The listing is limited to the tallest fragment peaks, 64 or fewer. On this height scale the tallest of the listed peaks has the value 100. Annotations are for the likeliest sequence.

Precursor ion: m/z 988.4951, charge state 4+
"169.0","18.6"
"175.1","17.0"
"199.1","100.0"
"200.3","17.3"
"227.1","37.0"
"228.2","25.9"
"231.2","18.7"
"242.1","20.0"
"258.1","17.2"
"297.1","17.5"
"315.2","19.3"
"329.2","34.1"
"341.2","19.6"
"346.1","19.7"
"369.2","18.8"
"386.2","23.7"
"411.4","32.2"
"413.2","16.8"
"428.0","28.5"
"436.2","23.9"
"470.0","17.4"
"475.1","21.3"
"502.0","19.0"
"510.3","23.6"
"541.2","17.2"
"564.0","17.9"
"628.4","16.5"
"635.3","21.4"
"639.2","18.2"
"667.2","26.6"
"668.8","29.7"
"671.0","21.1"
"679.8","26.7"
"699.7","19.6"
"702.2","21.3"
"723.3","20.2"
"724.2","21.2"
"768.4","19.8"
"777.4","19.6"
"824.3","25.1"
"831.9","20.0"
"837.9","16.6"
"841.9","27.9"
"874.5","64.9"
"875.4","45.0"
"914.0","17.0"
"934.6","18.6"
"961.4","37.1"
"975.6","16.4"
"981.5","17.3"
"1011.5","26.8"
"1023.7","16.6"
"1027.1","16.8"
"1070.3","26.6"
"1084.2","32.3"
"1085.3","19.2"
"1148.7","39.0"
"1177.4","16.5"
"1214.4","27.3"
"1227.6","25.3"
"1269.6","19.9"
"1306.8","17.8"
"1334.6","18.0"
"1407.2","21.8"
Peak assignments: 175.1 = y1, 413.2 = y3, 510.3 = y4, 639.2 = y5, 768.4 = y6, 1011.5 = y9, 1269.6 = y11, 635.3 = y11²⁺, 914.0 = y16²⁺, 1027.1 = y18²⁺, 1084.2 = y19²⁺, 1148.7 = y20²⁺, 1214.4 = y21²⁺, 1306.8 = y23²⁺, 227.1 = b2, 341.2 = b4, 541.2 = b6, 199.1 = a2, 723.3 = y19³⁺ or b8-H2O
Candidates, best first:
  LLGGAELSVAAGVAEGQMENILQEATKEESGVEEPTHR at M+1	85%
  anything else	15%
Modified residues: none
Elemental formula: C166H273N47O62S
Calculated monoisotopic mass: 3948.9375 Da
Share of listed intensity explained: 33%
Source protein: Phosphatidylinositol-3,5-bisphosphate 3-phosphatase MTMR3 (Mtmr3, Q5PQT2)
Residues: 668-705
Observed mass: 3949.951 Da (M+1 peak)

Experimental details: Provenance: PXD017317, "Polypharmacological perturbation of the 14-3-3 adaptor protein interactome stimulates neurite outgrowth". Biological source: Rattus norvegicus. Proteolysis was carried out with trypsin. MS/MS acquired on Orbitrap Fusion. Expect fragment mass errors of up to 0.5 m/z.